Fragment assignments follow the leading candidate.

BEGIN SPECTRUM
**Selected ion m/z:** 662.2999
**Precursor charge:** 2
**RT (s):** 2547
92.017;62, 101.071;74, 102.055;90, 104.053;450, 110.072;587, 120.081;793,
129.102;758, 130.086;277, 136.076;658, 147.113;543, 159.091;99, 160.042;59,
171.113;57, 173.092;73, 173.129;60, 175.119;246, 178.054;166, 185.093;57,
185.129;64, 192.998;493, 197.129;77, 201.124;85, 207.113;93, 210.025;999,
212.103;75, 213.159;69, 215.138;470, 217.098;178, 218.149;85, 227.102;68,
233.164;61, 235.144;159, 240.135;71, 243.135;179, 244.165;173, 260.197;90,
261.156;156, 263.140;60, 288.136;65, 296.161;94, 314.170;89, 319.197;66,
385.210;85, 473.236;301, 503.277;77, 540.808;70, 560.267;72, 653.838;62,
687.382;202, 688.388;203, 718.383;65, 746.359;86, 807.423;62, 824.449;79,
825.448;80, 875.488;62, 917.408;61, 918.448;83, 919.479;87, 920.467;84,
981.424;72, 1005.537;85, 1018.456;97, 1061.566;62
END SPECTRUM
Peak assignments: 147.113 = y1 +K, 261.156 = y2 +N, 473.236 = y4 +PD, 560.267 = y5 +S, 917.408 = y8 +GNW, 1018.456 = y9 +T, 129.102 = y1-H2O, 130.086 = y1-NH3, 217.098 = b2-H2O, 288.136 = b3-H2O, 207.113 = a2, 120.081 = F immonium, 159.091 = W immonium
Plausible peptides:
#1 FSATGNWSPDNK, near certain, 99%
Modifications: none; Monoisotopic mass: 1322.5891 Da; Mass error: -2.9 ppm
Probable co-eluting peptide: EIAAIHPNMVVK [z=2] - 243.135 = b2, 314.170 = b3, 385.210 = b4, 687.382 = y6, 824.449 = y7

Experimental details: Sample details: organism: human gut metagenome; material: feces; clinical group: healthy; extract: protein fraction from sequential DNA/RNA/protein extraction, in-gel tryptic digest. Digestion: trypsin. The instrument in this experiment was Q Exactive HF.